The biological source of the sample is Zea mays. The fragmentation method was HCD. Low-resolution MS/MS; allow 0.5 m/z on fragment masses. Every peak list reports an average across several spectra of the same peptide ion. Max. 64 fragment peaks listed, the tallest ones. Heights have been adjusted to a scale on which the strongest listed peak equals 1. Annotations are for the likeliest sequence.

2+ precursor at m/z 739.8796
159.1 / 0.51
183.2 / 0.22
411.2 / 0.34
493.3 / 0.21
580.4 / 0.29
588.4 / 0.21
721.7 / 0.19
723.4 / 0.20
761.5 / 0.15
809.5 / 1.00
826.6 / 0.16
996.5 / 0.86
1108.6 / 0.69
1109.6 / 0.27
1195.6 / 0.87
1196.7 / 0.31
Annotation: 493.3: y_4; 580.4: y_5; 809.5: y_7; 1108.6: y_10; 1109.6: y_10+i; 1195.6: y_11; 1196.7: y_11+i
Peptide call: IGLSLSVDNSQSMK
Conf.: 90%
Modified residues: none
Chemical formula: C61H107N17O23S
Calculated mass: 1477.7446 Da
Explained intensity: 56%
Bond coverage: 5 of 13
Residues the ladder does not order: I1-L3, L5-V7, D8-N9, Q11-K14